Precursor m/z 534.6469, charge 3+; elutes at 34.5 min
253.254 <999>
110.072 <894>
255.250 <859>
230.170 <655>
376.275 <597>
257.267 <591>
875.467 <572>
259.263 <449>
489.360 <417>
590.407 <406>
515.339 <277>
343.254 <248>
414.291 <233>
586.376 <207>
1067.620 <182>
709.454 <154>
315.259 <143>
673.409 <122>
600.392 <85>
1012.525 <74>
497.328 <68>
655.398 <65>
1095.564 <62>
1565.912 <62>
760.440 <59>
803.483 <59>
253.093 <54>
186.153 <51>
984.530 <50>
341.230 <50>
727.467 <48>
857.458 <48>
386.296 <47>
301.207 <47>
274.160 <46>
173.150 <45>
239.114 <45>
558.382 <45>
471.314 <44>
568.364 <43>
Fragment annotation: 110.07 is H immonium, 230.17 is intact tag, 376.28 is y1, 875.47 is b7, 489.36 is y2, 590.41 is y3, 515.34 is b3, 343.25 is b1, 414.29 is b2, 586.38 is b4, 709.45 is y4-H2O, 315.26 is a1, 673.41 is b5, 1012.53 is b8, 497.33 is b3-H2O, 655.40 is b5-H2O, 1095.56 is b9-H2O, 760.44 is b6, 253.09 is int(DH), 984.53 is a8, 727.47 is y4, 857.46 is b7-H2O, 386.30 is a2, 239.11 is int(HT), 558.38 is a4, 568.36 is b4-H2O
Sequences that fit:
* (+229.16)-LATASSDHTIK(+229.16) (prob. 99%)
Formula: C64[13C]8H122N16[15N]2O22; Calculated mass: 1600.9190 Da; Error: -0.1 ppm; Order not shown by the fragments: none

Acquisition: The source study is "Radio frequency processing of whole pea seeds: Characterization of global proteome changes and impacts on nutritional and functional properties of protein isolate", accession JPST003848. Sample origin: Lathyrus oleraceus subsp. oleraceus. The sample: material: seed protein isolate. For digestion, trypsin was used. Which instrument? Q Exactive.